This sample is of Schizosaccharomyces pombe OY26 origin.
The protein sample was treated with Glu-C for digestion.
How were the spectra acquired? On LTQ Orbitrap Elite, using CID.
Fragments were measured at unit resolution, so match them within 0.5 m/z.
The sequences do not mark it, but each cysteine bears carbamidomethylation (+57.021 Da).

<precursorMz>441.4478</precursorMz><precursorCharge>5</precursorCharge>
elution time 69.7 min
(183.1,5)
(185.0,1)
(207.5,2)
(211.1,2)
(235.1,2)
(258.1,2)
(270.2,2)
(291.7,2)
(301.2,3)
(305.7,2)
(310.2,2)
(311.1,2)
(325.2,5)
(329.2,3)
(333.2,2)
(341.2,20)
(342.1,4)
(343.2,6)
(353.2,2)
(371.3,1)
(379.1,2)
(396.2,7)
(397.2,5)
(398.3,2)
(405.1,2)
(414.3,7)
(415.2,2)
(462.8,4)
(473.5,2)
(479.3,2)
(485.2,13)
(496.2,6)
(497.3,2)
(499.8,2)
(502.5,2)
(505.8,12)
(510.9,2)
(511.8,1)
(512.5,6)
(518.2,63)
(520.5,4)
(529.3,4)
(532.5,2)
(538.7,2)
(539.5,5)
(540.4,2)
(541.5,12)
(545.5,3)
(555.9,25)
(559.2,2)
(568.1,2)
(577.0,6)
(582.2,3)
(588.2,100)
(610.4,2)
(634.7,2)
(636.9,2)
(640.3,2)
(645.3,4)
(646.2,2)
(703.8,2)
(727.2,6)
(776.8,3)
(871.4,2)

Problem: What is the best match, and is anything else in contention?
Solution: LATGVPIVYHLDKDGKYVSK
Conf.: secure, 99%
Close rivals: none

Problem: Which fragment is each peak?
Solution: {"325.2": "b4-H2O", "341.2": "y6²⁺", "343.2": "b4", "485.2": "y12³⁺", "496.2": "y4", "497.3": "y4 13C", "518.2": "y13³⁺", "539.5": "b6", "540.4": "b6 13C", "555.9": "y14³⁺", "577.0": "y10²⁺", "588.2": "y15³⁺"}